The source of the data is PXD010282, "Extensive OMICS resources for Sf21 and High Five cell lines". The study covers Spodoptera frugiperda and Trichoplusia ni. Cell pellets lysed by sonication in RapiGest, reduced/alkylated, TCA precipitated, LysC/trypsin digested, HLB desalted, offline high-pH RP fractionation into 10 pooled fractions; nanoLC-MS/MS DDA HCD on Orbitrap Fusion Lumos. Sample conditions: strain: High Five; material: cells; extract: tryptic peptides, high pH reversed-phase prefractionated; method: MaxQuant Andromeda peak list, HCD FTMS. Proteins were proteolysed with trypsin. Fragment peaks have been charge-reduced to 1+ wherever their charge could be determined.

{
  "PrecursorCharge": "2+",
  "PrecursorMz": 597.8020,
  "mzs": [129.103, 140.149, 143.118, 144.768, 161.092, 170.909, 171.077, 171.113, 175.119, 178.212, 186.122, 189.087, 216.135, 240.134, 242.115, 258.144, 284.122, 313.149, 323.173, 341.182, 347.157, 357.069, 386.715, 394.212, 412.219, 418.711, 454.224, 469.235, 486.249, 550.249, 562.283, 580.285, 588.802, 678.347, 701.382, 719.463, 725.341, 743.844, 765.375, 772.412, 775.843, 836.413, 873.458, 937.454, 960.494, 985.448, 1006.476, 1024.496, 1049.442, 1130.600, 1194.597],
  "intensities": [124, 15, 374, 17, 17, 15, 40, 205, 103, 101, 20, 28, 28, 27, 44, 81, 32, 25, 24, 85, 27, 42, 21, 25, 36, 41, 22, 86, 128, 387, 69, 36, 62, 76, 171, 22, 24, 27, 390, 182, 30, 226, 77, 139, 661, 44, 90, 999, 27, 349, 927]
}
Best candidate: AVSTASKPMM[+15.9949]R
Assignment confidence: favoured, 75%
Alternatives: AVSTASKPM[+15.9949]MR, outside chance, 20%
Positional isomers that this scan does not fully resolve.
Assigned peaks (first sequence):
175.119,y1+
550.249,y4+
678.347,y5+
765.375,y6+
836.413,y7+
418.711,y7++
937.454,y8+
469.235,y8++
1024.496,y9+
562.283,y10++
171.113,b2+
258.144,b3+
873.458,b9+
486.249,y4-CH4SO+
701.382,y6-CH4SO+
772.412,y7-CH4SO+
960.494,y9-CH4SO+
1006.476,y9-H2O+
240.134,b3-H2O+
341.182,b4-H2O+
412.219,b5-H2O+
143.118,a2+
588.802,prec-H2O++
1194.597,prec+
161.092,internal ST-CO
171.077,internal ST-H2O
189.087,internal ST
216.135,internal SK
347.157,internal STAS